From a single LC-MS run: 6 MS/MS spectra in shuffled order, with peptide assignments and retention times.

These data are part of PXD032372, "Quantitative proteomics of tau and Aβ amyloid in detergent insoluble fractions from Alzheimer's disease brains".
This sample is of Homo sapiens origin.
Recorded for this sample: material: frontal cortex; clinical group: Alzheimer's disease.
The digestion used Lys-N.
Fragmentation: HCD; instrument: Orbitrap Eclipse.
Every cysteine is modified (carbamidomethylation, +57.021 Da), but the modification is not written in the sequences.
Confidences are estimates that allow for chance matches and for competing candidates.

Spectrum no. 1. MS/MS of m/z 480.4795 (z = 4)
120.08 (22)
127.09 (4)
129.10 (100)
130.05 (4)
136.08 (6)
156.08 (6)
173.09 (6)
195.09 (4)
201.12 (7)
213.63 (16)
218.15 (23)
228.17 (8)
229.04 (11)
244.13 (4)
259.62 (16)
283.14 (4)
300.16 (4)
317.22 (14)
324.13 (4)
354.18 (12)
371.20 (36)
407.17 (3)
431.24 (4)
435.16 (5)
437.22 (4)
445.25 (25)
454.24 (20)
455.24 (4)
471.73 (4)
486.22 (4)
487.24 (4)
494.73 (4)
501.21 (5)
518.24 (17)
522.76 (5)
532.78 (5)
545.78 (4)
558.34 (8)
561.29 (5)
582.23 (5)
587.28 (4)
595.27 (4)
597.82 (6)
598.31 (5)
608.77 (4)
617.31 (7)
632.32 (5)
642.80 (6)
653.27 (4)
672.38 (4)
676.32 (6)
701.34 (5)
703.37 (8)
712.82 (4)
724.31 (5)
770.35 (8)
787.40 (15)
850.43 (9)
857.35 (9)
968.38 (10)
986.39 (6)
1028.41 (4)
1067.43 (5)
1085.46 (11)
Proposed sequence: KGNAM[Oxidation]VEEGHFAAEDVKA 99%
Fragment matches: [(218.15, "y2"), (317.22, "y3"), (561.29, "y5"), (632.32, "y6"), (703.37, "y7"), (850.43, "y8"), (522.76, "y10 2+"), (587.28, "y11 2+"), (701.34, "y13 2+"), (300.16, "b3"), (371.20, "b4"), (518.24, "b5"), (259.62, "b5 2+"), (617.31, "b6"), (608.77, "b11 2+"), (201.12, "y2-NH3"), (642.80, "y12-H2O 2+"), (283.14, "b3-NH3"), (354.18, "b4-NH3"), (454.24, "b5-CH4SO"), (501.21, "b5-NH3"), (324.13, "internal EGH"), (120.08, "imm. F")]
Recorded at 42.2 min

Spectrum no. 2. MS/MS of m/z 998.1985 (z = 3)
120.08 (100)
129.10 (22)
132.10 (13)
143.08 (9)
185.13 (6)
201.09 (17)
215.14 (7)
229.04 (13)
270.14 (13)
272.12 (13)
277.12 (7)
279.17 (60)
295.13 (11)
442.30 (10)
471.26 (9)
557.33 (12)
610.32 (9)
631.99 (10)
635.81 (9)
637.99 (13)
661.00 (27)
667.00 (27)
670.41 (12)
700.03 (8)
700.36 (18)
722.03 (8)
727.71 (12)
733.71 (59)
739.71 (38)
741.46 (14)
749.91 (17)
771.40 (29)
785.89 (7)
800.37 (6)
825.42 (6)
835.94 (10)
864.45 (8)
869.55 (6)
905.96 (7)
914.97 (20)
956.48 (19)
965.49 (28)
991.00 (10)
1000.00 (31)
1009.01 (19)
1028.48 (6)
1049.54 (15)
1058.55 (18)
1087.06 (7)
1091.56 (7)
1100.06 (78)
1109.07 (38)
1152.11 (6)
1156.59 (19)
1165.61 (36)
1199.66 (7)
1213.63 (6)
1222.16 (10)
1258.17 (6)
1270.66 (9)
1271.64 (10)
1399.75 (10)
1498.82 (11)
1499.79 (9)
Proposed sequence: KTLVDIAKSQDAEVGDGTTSVTLLAAEFL 99%
Fragment matches: [(132.10, "y1"), (279.17, "y2"), (442.30, "b4"), (557.33, "b5"), (670.41, "b6"), (741.46, "b7"), (869.55, "b8"), (1199.66, "b11"), (1399.75, "b13"), (700.36, "b13 2+"), (1498.82, "b14"), (749.91, "b14 2+"), (835.94, "b16 2+"), (864.45, "b17 2+"), (914.97, "b18 2+"), (965.49, "b19 2+"), (1009.01, "b20 2+"), (1058.55, "b21 2+"), (1109.07, "b22 2+"), (1165.61, "b23 2+"), (1222.16, "b24 2+"), (905.96, "b18-H2O 2+"), (956.48, "b19-H2O 2+"), (1000.00, "b20-H2O 2+"), (1049.54, "b21-H2O 2+"), (1100.06, "b22-H2O 2+"), (1156.59, "b23-H2O 2+"), (1213.63, "b24-NH3 2+"), (143.08, "internal AA"), (185.13, "internal IA"), (201.09, "internal AE"), (215.14, "internal TL"), (272.12, "internal VGD"), (277.12, "internal EF"), (120.08, "imm. F")]
Recorded at 106.4 min

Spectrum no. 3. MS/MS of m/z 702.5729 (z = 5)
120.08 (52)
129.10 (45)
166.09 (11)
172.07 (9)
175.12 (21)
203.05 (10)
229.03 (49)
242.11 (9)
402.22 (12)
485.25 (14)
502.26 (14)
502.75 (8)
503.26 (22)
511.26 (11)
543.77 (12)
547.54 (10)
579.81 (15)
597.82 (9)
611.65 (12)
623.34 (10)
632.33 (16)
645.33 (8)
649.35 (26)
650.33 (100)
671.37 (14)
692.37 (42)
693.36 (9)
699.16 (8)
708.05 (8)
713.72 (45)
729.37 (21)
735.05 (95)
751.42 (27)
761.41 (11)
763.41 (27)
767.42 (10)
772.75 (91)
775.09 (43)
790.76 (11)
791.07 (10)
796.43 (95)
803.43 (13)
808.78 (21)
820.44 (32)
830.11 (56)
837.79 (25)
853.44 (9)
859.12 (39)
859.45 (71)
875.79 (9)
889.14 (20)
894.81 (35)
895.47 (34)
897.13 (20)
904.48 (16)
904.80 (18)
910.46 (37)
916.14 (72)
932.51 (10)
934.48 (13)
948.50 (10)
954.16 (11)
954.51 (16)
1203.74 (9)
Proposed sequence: KMAATFIGNSTAIQELFKRISEQFTAM[Oxidation]FRR 90%
Fragment matches: [(175.12, "y1"), (611.65, "y14 3+"), (649.35, "y15 3+"), (692.37, "y16 3+"), (735.05, "y17 3+"), (772.75, "y18 3+"), (796.43, "y19 3+"), (830.11, "y20 3+"), (859.12, "y21 3+"), (897.13, "y22 3+"), (916.14, "y23 3+"), (402.22, "b4"), (503.26, "b5"), (650.33, "b6"), (763.41, "b7"), (820.44, "b8"), (934.48, "b9"), (511.26, "b10 2+"), (904.80, "b24 3+"), (485.25, "b5-H2O"), (632.33, "b6-H2O"), (502.26, "b10-H2O 2+"), (502.75, "b10-NH3 2+"), (645.33, "b13-NH3 2+"), (699.16, "p-NH3 5+"), (172.07, "internal GN"), (120.08, "imm. F"), (859.45, "y21 3+ isotope")]
Recorded at 105.7 min

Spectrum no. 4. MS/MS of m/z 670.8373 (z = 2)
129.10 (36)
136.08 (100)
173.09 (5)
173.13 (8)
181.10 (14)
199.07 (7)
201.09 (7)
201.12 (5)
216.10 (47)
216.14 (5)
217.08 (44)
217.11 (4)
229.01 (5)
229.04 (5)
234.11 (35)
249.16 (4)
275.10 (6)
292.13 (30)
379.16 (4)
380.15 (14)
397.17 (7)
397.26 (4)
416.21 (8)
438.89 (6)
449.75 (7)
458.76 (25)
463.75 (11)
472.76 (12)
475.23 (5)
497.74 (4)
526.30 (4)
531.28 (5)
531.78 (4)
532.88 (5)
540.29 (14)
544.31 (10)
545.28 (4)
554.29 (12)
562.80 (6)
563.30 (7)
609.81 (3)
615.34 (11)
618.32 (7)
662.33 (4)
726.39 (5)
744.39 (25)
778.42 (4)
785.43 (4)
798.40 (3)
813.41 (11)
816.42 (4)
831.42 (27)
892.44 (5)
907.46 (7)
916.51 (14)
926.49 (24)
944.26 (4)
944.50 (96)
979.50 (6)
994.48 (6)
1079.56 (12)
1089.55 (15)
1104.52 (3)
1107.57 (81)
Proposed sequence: KSKAEAESLYQS 99%
Fragment matches: [(234.11, "y2"), (397.17, "y3"), (216.14, "b2"), (544.31, "b5"), (615.34, "b6"), (744.39, "b7"), (831.42, "b8"), (416.21, "b8 2+"), (944.50, "b9"), (472.76, "b9 2+"), (1107.57, "b10"), (554.29, "b10 2+"), (618.32, "b11 2+"), (216.10, "y2-H2O"), (217.08, "y2-NH3"), (379.16, "y3-H2O"), (380.15, "y3-NH3"), (397.26, "b4-H2O"), (526.30, "b5-H2O"), (813.41, "b8-H2O"), (926.49, "b9-H2O"), (463.75, "b9-H2O 2+"), (1089.55, "b10-H2O"), (545.28, "b10-H2O 2+"), (609.81, "b11-NH3 2+"), (916.51, "a9"), (662.33, "p-NH3 2+"), (173.09, "internal AE-CO"), (173.13, "internal SL-CO"), (201.09, "internal AE"), (201.12, "internal SL"), (292.13, "internal YQ"), (136.08, "imm. Y")]
Recorded at 24.0 min

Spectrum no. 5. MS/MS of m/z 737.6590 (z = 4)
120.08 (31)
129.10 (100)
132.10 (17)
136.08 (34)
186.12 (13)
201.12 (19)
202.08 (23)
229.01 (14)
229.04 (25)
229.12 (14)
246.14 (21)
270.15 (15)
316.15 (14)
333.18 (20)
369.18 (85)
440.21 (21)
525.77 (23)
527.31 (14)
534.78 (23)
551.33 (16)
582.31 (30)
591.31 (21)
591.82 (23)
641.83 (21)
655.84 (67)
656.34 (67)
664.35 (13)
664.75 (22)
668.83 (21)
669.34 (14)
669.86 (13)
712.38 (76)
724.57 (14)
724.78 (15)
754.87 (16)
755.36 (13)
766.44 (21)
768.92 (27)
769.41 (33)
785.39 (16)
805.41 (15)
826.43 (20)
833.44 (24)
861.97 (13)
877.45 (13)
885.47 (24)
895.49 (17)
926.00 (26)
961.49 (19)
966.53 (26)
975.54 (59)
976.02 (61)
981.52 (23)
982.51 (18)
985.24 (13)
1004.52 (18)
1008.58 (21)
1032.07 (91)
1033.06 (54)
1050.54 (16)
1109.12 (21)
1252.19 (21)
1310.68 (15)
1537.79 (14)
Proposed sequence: KVSHVSTGGGASLELLEGKVLPGVDALSNI 99%
Fragment matches: [(132.10, "y1"), (246.14, "y2"), (333.18, "y3"), (885.47, "y9"), (551.33, "b5"), (981.52, "b11"), (534.78, "b12 2+"), (591.31, "b13 2+"), (1310.68, "b14"), (655.84, "b14 2+"), (712.38, "b15 2+"), (768.92, "b16 2+"), (833.44, "b17 2+"), (861.97, "b18 2+"), (926.00, "b19 2+"), (975.54, "b20 2+"), (1032.07, "b21 2+"), (1109.12, "b23 2+"), (229.12, "y2-NH3"), (316.15, "y3-NH3"), (1050.54, "b12-H2O"), (525.77, "b12-H2O 2+"), (582.31, "b13-H2O 2+"), (966.53, "b20-H2O 2+"), (186.12, "internal GK"), (201.12, "internal SL"), (202.08, "internal SN"), (369.18, "internal PGVD"), (440.21, "internal PGVDA"), (591.82, "b13 2+ isotope"), (656.34, "b14 2+ isotope")]
Recorded at 97.0 min

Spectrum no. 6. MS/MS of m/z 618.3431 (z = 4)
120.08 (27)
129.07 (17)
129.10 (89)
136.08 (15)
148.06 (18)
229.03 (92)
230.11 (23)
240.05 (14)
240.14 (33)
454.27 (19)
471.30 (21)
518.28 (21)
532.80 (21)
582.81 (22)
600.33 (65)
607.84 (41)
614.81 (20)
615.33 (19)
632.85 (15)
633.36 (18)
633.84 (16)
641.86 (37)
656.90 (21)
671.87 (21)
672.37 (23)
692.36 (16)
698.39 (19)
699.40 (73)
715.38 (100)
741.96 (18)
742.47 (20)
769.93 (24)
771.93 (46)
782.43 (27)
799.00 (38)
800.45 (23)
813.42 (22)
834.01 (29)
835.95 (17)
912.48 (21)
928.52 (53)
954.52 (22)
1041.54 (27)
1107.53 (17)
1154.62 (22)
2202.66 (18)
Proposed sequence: KTLQEVTQLSQEAQRIVEKLE 99%
Fragment matches: [(148.06, "y1"), (518.28, "y4"), (607.84, "y10 2+"), (671.87, "y11 2+"), (715.38, "y12 2+"), (771.93, "y13 2+"), (835.95, "y14 2+"), (471.30, "b4"), (600.33, "b5"), (699.40, "b6"), (800.45, "b7"), (928.52, "b8"), (454.27, "b4-NH3"), (782.43, "b7-H2O"), (672.37, "y11 2+ isotope")]
Recorded at 94.7 min